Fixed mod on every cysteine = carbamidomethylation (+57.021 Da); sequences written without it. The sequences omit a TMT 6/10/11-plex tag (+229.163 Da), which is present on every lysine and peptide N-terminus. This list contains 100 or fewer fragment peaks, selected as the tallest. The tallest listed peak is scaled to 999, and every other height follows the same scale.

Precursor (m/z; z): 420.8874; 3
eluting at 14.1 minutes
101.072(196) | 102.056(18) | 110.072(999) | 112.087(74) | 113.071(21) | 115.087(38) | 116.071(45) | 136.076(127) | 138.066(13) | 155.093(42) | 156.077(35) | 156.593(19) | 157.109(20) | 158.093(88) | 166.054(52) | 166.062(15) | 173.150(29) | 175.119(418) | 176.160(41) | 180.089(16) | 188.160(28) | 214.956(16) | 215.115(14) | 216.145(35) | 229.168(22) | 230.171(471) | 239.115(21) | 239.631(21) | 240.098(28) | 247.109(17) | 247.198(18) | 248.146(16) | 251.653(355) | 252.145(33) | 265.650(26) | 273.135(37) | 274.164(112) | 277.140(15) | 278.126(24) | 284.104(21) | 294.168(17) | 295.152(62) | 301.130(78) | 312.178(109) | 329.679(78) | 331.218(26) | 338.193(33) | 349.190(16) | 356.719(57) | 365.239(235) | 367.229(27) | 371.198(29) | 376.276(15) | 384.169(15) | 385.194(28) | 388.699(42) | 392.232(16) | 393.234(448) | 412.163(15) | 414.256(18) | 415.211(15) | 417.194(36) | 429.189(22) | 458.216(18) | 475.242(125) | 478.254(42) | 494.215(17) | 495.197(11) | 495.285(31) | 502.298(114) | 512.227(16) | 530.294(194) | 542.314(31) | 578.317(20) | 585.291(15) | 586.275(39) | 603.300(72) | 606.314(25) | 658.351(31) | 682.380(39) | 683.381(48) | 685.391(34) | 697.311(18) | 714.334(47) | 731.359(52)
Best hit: YHQQYHR, confident
Modifications: only the fixed ones; Precursor mass error: +3.3 ppm; Matched intensity: 70%; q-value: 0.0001; Protein: Nebulin-related-anchoring protein (Nrap, Q80XB4); Taxon: Mus musculus; Order taken from the database: none
Peak labels:
m/z 101.072: Imm-Q
m/z 110.072: Imm-H
m/z 112.087: Imm-R-NH3
m/z 136.076: Imm-Y
m/z 156.593: y2^2
m/z 157.109: y1-H2O
m/z 158.093: y1-NH3
m/z 175.119: y1
m/z 230.171: intact tag
m/z 265.650: b2^2
m/z 273.135: int YH-CO
m/z 294.168: y2-H2O
m/z 295.152: y2-NH3
m/z 301.130: int YH
m/z 312.178: y2
m/z 329.679: b3^2
m/z 365.239: a1
m/z 385.194: b4-NH3^2
m/z 393.234: b1
m/z 415.211: p-NH3^3
m/z 429.189: int QYH
m/z 458.216: y3-NH3
m/z 475.242: y3
m/z 502.298: a2
m/z 530.294: b2
m/z 585.291: y4-H2O
m/z 586.275: y4-NH3
m/z 603.300: y4
m/z 658.351: b3
m/z 714.334: y5-NH3
m/z 731.359: y5

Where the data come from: Taxonomy: Mus musculus. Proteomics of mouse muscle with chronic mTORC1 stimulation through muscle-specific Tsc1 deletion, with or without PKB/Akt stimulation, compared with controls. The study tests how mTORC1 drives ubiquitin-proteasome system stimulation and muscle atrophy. Sample conditions: material: skeletal muscle. The digesting enzyme was trypsin. For these measurements the instrument was Q Exactive HF.